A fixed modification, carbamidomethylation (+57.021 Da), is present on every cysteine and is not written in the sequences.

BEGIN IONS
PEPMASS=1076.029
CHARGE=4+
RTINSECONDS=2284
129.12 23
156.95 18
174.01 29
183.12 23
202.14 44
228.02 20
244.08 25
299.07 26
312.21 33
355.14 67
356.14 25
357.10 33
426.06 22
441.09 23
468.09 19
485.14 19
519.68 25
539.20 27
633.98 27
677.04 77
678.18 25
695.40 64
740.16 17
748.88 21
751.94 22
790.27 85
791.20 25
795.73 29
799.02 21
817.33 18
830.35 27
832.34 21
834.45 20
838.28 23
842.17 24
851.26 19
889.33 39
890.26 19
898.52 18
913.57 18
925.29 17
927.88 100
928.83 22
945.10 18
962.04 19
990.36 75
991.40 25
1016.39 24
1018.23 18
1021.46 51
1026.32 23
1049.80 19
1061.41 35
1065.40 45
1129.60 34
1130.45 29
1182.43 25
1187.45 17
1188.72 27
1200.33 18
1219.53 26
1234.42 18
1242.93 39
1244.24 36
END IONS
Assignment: NSPLTNIMM(ox)SELNELLPEDKGHNFLDLGTATVLENQMR
How sure: uncertain, 45%
Other contenders: NSPLTNIM(ox)MSELNELLPEDKGHNFLDLGTATVLENQMR (uncertain, 40%)
Protein's organism: Drosophila melanogaster
Interpreted peaks (best match):
- 174.01: a2
- 299.07: b3
- 485.14: a5
- 677.04: y5
- 678.18: y5 iso1
- 740.16: b7
- 790.27: y6
- 791.20: y6 iso1
- 889.33: y7
- 890.26: y7 iso1
- 990.36: y8
- 991.40: y8 iso1
- 1018.23: b9
- 1061.41: y9
- 1219.53: y11
- 1234.42: b11
- 1242.93: y22 2+

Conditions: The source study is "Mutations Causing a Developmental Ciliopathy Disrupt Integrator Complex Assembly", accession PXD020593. The study's record names Drosophila melanogaster and Homo sapiens. The study identifies INTS13 germline variants in families with an oral-facial-digital ciliopathy and tests how they affect Integrator complex assembly. These runs are affinity pull-downs from nuclear extracts of S2 cells expressing tagged wild-type INTS13, the two patient-derived INTS13 variants, or INTS15, compared with control pull-downs, to identify co-purifying Integrator subunits. The sample: strain: S2. The protein sample was treated with trypsin for digestion. Data acquired on Orbitrap Fusion. The fragment scans are low resolution (about ±0.5 m/z).